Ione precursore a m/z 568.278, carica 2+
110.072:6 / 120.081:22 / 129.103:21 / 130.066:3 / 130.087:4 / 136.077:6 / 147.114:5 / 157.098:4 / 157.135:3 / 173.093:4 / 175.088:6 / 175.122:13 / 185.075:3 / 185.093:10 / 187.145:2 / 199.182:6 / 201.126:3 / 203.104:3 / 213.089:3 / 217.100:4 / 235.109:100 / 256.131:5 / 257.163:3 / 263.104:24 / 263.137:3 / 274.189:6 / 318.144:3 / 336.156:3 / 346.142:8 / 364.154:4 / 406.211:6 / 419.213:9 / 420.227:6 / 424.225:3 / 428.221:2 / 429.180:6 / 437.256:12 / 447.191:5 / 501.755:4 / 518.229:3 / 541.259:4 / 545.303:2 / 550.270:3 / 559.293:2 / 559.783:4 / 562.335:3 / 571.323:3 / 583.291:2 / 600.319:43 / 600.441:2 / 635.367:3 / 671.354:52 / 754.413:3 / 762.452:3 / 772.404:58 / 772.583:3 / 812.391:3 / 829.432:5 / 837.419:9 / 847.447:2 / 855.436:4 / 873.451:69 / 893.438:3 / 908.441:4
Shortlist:
1. DFTTAYYVR (confident)
Elemental formula: C53H74N12O16
Calculated monoisotopic mass: 1134.5346 Da
Explained intensity: 73%
Source protein: Homoserine dehydrogenase (DEACI_0775, A0A8S0WYT0)
Taxon: Acididesulfobacillus acetoxydans
Neutral mass: 1134.541 Da
Order not fixed by the main ion series: D1-F2
Fragment ions:
110.072:6 = ? / 120.081:22 = immonium F / 129.103:21 = ? / 130.066:3 = ? / 130.087:4 = ? / 136.077:6 = immonium Y / 147.114:5 = ? / 157.098:4 = ? / 157.135:3 = ? / 173.093:4 = internal TA / 175.088:6 = ? / 175.122:13 = y1 / 185.075:3 = ? / 185.093:10 = internal TT-H2O / 187.145:2 = ? / 199.182:6 = ? / 201.126:3 = ? / 203.104:3 = internal TT / 213.089:3 = ? / 217.100:4 = ? / 235.109:100 = a2 / 256.131:5 = ? / 257.163:3 = y2-NH3 / 263.104:24 = b2 / 263.137:3 = ? / 274.189:6 = y2 / 318.144:3 = ? / 336.156:3 = a3 / 346.142:8 = b3-H2O / 364.154:4 = b3 / 406.211:6 = ? / 419.213:9 = ? / 420.227:6 = y3-NH3 / 424.225:3 = ? / 428.221:2 = y7-H2O(2+) / 429.180:6 = ? / 437.256:12 = y3 / 447.191:5 = b4-H2O / 501.755:4 = y8-H2O(2+) / 518.229:3 = b5-H2O / 541.259:4 = ? / 545.303:2 = ? / 550.270:3 = ? / 559.293:2 = ? / 559.783:4 = ? / 562.335:3 = ? / 571.323:3 = ? / 583.291:2 = y4-NH3 / 600.319:43 = y4 / 600.441:2 = ? / 635.367:3 = ? / 671.354:52 = y5 / 754.413:3 = ? / 762.452:3 = ? / 772.404:58 = y6 / 772.583:3 = ? / 812.391:3 = ? / 829.432:5 = ? / 837.419:9 = ? / 847.447:2 = ? / 855.436:4 = y7-H2O / 873.451:69 = y7 / 893.438:3 = ? / 908.441:4 = ?

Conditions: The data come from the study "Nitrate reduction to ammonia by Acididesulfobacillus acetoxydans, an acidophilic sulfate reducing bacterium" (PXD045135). The sample comes from Acididesulfobacillus acetoxydans. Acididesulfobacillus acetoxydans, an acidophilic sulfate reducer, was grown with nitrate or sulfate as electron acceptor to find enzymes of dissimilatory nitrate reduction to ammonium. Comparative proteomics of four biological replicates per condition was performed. Sample details: strain: DSM 29876; material: cells; medium: anoxic basal medium with glycerol and yeast extract; time: mid-exponential phase; treatment: sulfate as electron acceptor (20 mM sulfate). Digestion was done with trypsin. Precursors were fragmented using HCD; instrument: Orbitrap Exploris 480.